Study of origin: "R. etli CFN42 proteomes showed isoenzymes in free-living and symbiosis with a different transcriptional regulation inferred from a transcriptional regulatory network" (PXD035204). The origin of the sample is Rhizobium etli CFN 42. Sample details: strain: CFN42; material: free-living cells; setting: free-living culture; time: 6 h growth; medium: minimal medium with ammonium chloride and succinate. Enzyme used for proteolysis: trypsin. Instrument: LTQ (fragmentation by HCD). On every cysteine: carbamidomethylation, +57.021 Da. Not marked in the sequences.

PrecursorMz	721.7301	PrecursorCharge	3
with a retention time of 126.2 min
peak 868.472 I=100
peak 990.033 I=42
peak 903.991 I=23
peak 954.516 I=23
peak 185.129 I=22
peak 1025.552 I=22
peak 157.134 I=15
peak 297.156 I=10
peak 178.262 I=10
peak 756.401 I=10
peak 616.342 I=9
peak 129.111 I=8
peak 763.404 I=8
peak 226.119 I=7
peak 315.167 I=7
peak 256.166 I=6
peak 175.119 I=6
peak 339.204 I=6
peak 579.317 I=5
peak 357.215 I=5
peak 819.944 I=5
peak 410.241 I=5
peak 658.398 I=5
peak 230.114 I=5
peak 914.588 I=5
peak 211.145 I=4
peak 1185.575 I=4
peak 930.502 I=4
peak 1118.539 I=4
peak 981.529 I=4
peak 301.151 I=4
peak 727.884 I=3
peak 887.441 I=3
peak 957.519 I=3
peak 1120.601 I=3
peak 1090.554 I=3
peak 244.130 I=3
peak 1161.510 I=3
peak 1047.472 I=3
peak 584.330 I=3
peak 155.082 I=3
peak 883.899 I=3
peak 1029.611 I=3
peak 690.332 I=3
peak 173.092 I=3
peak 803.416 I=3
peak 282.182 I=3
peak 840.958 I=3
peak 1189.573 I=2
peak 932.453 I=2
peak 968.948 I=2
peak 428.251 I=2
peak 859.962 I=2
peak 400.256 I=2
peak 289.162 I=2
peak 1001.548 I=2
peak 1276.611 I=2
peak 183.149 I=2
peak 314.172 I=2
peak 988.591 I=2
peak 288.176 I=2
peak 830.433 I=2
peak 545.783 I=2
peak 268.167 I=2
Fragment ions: 155.082 -> internal AT-H2O, 157.134 -> a2, 173.092 -> internal AT, 175.119 -> y1, 183.149 -> internal PL-CO, 185.129 -> b2, 211.145 -> internal PL, 226.119 -> internal AAT-H2O, 244.130 -> internal AAT, 256.166 -> b3, 282.182 -> internal APL, 315.167 -> internal AATA, 339.204 -> b4-H2O, 357.215 -> b4, 400.256 -> a5, 410.241 -> b5-H2O, 428.251 -> b5, 616.342 -> y6, 727.884 -> y13(2+), 763.404 -> y14(2+), 819.944 -> y15(2+), 830.433 -> y8, 859.962 -> y16-NH3(2+), 868.472 -> y16(2+), 903.991 -> y17(2+), 954.516 -> y18(2+), 981.529 -> y19-NH3(2+), 990.033 -> y19(2+), 1025.552 -> y20(2+), 1185.575 -> y11
Likeliest peptide: IAATAPLAIRPEEVDAAVAER (confidence 99%)
Mods: none | Formula: C94H159N27O31 | Precursor mass error: -0.5 ppm | Matched intensity: 73% | Source protein: Elongation factor Ts (tsf, Q2K8Y6) | Location: 193-213 | Neutral mass: 2162.168 Da | Stretches of unproven order: I9-R10, P11-E13, V14-D15, A16-E20